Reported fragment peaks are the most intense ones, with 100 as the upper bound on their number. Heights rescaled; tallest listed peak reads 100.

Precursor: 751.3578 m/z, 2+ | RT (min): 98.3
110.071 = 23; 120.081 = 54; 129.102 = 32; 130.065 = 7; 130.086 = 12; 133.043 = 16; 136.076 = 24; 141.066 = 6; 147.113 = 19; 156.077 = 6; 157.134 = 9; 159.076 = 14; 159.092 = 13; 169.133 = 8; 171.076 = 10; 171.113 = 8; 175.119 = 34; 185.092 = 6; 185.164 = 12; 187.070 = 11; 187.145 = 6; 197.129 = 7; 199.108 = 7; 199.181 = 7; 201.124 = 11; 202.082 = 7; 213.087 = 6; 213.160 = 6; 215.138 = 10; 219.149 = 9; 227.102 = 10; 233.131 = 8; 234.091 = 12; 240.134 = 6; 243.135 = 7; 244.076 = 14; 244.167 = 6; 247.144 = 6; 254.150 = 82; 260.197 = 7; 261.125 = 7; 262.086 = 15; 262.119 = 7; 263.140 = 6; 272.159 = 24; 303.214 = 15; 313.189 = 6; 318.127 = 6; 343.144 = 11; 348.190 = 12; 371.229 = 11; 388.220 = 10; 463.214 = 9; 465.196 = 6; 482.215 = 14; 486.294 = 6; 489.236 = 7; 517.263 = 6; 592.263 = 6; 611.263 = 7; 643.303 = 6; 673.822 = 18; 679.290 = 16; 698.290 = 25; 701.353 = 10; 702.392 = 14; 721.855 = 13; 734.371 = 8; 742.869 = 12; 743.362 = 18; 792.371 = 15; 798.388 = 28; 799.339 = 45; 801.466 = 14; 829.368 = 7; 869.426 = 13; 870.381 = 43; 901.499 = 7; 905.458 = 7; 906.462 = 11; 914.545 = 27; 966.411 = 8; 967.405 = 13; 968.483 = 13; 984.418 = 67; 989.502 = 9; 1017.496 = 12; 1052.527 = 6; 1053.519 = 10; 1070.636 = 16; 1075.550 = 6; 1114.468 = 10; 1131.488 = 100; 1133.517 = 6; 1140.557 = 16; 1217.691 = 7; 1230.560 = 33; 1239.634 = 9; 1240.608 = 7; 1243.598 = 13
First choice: GTIVFNATSEFC[+57.0215]R - 99%
Modified residues: carbamidomethylation on C12
Precursor mass error: -1.4 ppm
Intensity explained: 47%
Cleavages seen: 10 of 12
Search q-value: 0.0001
From protein: U4/U6.U5 tri-snRNP-associated protein 1 (Sart1, Q9Z315)
Position in protein: 555-567
Organism: Mus musculus
Measured neutral mass: 1500.701 Da
Matched peaks:
  175.119 y1
  482.215 y3
  611.263 y4
  698.290 y5
  799.339 y6
  870.381 y7
  984.418 y8
  1131.488 y9
  1230.560 y10
  159.076 b2
  272.159 b3
  371.229 b4
  318.127 y2-NH3
  465.196 y3-NH3
  966.411 y8-H2O
  967.405 y8-NH3
  1114.468 y9-NH3
  141.066 b2-H2O
  254.150 b3-H2O
  244.167 a3
  185.164 int(IV-CO)
  187.145 int(TI-CO)
  197.129 int(TI-H2O)
  213.160 int(IV)
  215.138 int(TI)
  219.149 int(VF-CO)
  247.144 int(VF)
  262.119 int(FN)
  120.081 imm(F)
  133.043 imm(C(cam))
Looks chimeric with: C[+57.0215]TVSFLLSEDGSGK (2+), giving y1 147.113, b2 262.086, y4 348.190, y5 463.214, y7 679.290, y8 792.371, y9 905.458, y10 1052.527

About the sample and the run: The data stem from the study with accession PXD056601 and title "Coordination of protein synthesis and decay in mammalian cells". Source species: Mus musculus. The digest was prepared with trypsin. Acquired on Orbitrap Exploris 480 with HCD.